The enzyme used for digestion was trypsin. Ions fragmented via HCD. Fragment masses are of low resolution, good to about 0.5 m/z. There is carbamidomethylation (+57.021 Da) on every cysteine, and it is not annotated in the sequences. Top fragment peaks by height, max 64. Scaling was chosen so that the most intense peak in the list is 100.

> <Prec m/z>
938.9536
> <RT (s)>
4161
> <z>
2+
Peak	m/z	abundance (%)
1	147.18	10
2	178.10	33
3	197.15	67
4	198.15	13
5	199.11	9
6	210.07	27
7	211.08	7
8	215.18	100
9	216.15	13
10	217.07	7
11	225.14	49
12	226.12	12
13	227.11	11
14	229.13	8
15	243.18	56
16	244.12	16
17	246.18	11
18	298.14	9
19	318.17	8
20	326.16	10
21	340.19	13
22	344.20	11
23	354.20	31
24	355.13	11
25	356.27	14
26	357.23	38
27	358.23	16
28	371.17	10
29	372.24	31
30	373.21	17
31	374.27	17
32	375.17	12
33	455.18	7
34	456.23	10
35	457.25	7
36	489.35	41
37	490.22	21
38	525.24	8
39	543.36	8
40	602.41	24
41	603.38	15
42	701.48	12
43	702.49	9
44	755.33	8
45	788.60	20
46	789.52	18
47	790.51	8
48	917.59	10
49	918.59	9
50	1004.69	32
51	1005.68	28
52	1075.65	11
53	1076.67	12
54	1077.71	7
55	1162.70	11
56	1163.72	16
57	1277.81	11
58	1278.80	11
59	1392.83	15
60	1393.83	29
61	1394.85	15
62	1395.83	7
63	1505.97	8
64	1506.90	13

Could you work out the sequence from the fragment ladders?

Precursor m/z 938.9536 at 2+ works out to 1875.893 Da neutral mass.

y series, C-terminal end first, starting from the mass of water plus a proton (19.018):
y1 147.18: +128.16 = K/Q
y2 246.18: +99.00 = V
y3 374.27: +128.09 = K/Q
y4 489.35: +115.08 = D
y5 602.41: +113.06 = L/I
y6 701.48: +99.07 = V
y7 788.60: +87.12 = S
y8 917.59: +128.99 = E
y9 1004.69: +87.10 = S
y10 1075.65: +70.96 = A
y11 1162.70: +87.05 = S
y12 1277.81: +115.11 = D
y13 1392.83: +115.02 = D
y14 1505.97: +113.14 = L/I
Remainder from the last y ion to MH+: 370.93 = a gap (residues unknown)

Stepping through the b ions from the N-terminus, beginning from a proton (1.007):
b2 243.18: +242.17 = tentatively E + L/I, or K/Q + N, order unknown
b3 372.24: +129.06 = E

From these steps alone: [gap 242.17]ELDDSASESVLD(K/Q)V(K/Q). Any L could be I.

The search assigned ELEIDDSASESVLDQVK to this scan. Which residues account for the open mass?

EL weighs 242.127, for the gap of 242.17.
Peptide mass: 1875.895 Da (calculated).

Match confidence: 0.99
Ions assigned: 147.18 y1; 246.18 y2; 374.27 y3; 489.35 y4; 602.41 y5; 701.48 y6; 788.60 y7; 917.59 y8; 1004.69 y9; 1075.65 y10; 1162.70 y11; 1277.81 y12; 1392.83 y13; 1505.97 y14; 243.18 b2; 372.24 b3; 229.13 y2-NH3; 356.27 y3-H2O; 357.23 y3-NH3; 225.14 b2-H2O; 354.20 b3-H2O; 215.18 a2; 344.20 a3; 355.13 b3-H2O iso1; 1278.80 y12 iso1